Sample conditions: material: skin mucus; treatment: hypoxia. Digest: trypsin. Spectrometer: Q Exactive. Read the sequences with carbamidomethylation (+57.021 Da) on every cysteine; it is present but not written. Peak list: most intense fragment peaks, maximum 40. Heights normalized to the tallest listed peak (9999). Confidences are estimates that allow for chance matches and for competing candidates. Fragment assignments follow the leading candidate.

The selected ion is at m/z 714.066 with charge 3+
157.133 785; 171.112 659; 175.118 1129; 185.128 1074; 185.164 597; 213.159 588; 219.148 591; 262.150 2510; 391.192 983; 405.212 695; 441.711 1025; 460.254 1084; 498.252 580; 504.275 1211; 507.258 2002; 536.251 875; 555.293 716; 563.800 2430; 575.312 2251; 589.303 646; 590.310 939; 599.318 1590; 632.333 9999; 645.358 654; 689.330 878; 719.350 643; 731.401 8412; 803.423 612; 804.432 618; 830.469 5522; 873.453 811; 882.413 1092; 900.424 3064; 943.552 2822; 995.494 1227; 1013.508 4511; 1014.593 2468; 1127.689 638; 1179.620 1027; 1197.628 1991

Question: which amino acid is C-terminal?
R = arginine.

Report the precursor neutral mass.
Applying (m/z − 1.00728) × 3 yields 2139.176 Da.

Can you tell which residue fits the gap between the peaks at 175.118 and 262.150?
Observed difference: 87.032. Matching residue: serine (S). Residue mass: 87.032.

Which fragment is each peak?
int(IA-CO) (157.133), y_1 (175.118), int(IA) (185.128), int(IV-CO) (185.164), int(IV) (213.159), y_2 (262.150), y_3 (391.192), b_4-NH3 (405.212), y_4 (504.275), b_5-NH3 (536.251), y_5 (575.312), y_6 (632.333), int(PSYLIA) (645.358), int(PMPSYL) (689.330), b_7-H2O (719.350), y_7 (731.401), y_8 (830.469), b_8-H2O (882.413), b_8 (900.424), y_9 (943.552), b_9-H2O (995.494), b_9 (1013.508), y_10 (1014.593), b_11-H2O (1179.620), b_11 (1197.628)

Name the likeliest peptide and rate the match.
* QPVPMPSYLIAIVVGALESR: 99%

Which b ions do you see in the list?
b8, b9 and b11.

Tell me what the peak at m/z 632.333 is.
The ion y_6 accounts for m/z 632.333: the last 6 residues (GALESR), charge 1+.

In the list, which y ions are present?
y1, y2, y3, y4, y5, y6, y7, y8, y9 and y10.